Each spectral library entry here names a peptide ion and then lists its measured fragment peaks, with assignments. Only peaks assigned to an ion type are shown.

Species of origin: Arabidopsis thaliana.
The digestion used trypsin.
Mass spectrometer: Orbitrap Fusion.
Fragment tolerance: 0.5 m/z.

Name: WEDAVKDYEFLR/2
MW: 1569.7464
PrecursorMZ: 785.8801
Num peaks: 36
136.11 6 imm(Y)
157.98 7 y1-NH3
175.18 26 y1
271.12 10 y2-NH3
288.19 21 y2 or a2
298.11 5 b2-H2O
316.10 34 b2
431.11 37 b3
432.11 8 b3+i
435.31 18 y3
485.79 10 y7²⁺
502.19 23 b4
503.15 9 b4+i
564.36 9 y4
570.85 10 y9²⁺
573.30 11 a5
601.23 11 b5
628.34 35 y10²⁺
683.81 7 y11-H2O²⁺
692.88 23 y11²⁺
727.40 56 y5
728.39 26 y5+i
842.42 71 y6
843.43 34 y6+i
970.55 100 y7
971.52 55 y7+i
1069.58 35 y8
1070.54 23 y8+i
1140.63 24 y9
1141.62 19 y9+i
1255.65 55 y10
1256.68 34 y10+i
1384.71 10 y11
1385.70 9 y11+i
1396.71 6 b11
1397.70 6 b11+i
Confidence: very high, 99%